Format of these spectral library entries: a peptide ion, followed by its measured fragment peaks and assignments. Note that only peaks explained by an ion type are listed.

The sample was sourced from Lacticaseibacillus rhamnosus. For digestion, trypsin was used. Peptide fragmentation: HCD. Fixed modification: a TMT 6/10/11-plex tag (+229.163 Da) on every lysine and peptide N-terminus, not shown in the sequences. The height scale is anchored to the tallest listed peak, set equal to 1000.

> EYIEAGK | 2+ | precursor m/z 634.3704
230.170[1000] <tag ion>
331.218[176] <a_1>
359.212[542] <b_1>
376.276[218] <y_1>
433.298[274] <y_2>
504.335[328] <y_3>
522.277[363] <b_2>
625.362[218] <precursor-H2O++>
736.407[112] <a_4>
746.462[216] <y_5>
764.402[422] <b_4>
835.442[187] <b_5>
909.520[248] <y_6>
Estimated confidence: 0.99

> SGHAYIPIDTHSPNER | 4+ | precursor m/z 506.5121
110.071[719] <imm H>
136.076[356] <imm Y>
175.119[205] <y_1>
230.170[128] <tag ion>
256.145[985] <b_3++>
291.664[1000] <b_4++>
326.172[282] <internal PID>
370.177[127] <y_6++>
373.195[622] <b_5++>
374.223[273] <b_2>
420.702[133] <y_7++>
478.215[119] <y_8++>
483.288[86] <a_3>
511.282[298] <b_3>
515.257[489] <y_4>
574.278[133] <y_10-H2O++>
582.321[386] <b_4>
583.283[362] <y_10++>
602.290[708] <y_5>
739.350[130] <y_6>
745.382[326] <b_5>
840.401[127] <y_7>
955.420[138] <y_8>
Estimated confidence: 0.99

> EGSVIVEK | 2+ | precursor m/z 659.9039
230.170[1000] <tag ion>
331.218[214] <a_1>
359.213[531] <b_1>
376.276[657] <y_1>
416.233[147] <b_2>
475.271[92] <a_3>
487.308[54] <y_2-H2O>
503.266[427] <b_3>
505.318[493] <y_2>
574.340[201] <a_4>
584.325[48] <b_4-H2O>
602.335[592] <b_4>
604.387[564] <y_3>
650.898[311] <precursor-H2O++>
687.424[101] <a_5>
715.419[699] <b_5>
717.472[569] <y_4>
814.489[416] <b_6>
816.537[188] <y_5>
903.575[115] <y_6>
915.536[54] <a_7>
943.530[429] <b_7>
960.593[454] <y_7>
Estimated confidence: 0.99

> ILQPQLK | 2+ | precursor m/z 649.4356
226.119[30] <internal QP>
230.170[498] <tag ion>
242.150[18] <internal LQ>
315.259[264] <a_1>
339.203[29] <internal LQP>
343.254[425] <b_1>
349.225[15] <y_4-NH3++>
357.739[37] <y_4++>
376.276[249] <y_1>
428.344[38] <a_2>
456.338[385] <b_2>
489.361[112] <y_2>
556.400[125] <a_3>
584.397[636] <b_3>
617.420[46] <y_3>
640.425[14] <precursor-H2O++>
640.921[137] <precursor-NH3++>
714.471[1000] <y_4>
809.508[44] <b_5>
825.505[97] <y_5-NH3>
842.529[148] <y_5>
894.593[15] <a_6>
922.592[47] <b_6>
955.615[268] <y_6>
Estimated confidence: 0.99

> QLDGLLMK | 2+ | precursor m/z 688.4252
230.170[1000] <tag ion>
330.235[320] <a_1>
358.229[519] <b_1>
376.274[438] <y_1>
507.315[449] <y_2>
586.339[683] <b_3>
620.398[295] <y_3>
643.364[252] <b_4>
756.446[274] <b_5>
790.508[964] <y_5>
869.529[328] <b_6>
905.529[268] <y_6>
1018.610[245] <y_7>
Estimated confidence: 0.99